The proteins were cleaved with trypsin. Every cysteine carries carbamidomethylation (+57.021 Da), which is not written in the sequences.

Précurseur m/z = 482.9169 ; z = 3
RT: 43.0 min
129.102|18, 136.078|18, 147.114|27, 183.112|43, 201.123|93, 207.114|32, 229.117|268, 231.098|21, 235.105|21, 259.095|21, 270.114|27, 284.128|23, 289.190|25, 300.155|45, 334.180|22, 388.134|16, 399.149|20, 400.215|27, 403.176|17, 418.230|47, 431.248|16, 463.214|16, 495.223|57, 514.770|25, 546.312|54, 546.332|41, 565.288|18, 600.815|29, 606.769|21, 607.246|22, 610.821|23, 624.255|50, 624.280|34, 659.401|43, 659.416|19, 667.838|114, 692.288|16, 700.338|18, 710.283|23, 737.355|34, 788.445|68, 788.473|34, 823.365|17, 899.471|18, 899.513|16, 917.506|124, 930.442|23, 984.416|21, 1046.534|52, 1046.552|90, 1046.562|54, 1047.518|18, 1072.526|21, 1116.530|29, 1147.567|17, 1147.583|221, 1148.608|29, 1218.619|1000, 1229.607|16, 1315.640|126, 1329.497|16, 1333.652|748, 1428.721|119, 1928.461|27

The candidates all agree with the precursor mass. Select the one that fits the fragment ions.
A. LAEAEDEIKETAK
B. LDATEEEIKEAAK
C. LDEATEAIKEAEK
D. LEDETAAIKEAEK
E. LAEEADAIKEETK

Answer: B (LDATEEEIKEAAK). Tally of matched b and y ions: 3 for A, 14 for B, 6 for C, 3 for D and 2 for E.

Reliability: confident
Fragment matches: 129.102 y1-H2O, 147.114 y1, 201.123 a2, 229.117 b2, 231.098 TE internal, 259.095 EE internal, 289.190 y3, 300.155 b3, 388.134 EEE internal, 400.215 y4-H2O, 418.230 y4, 514.770 y9-H2O²⁺, 546.332 y5, 565.288 y10-H2O²⁺, 600.815 y11-H2O²⁺, 659.416 y6, 788.445 y7, 899.471 y8-H2O, 917.506 y8, 1046.534 y9, 1147.583 y10, 1218.619 y11, 1229.607 b11, 1315.640 y12-H2O, 1333.652 y12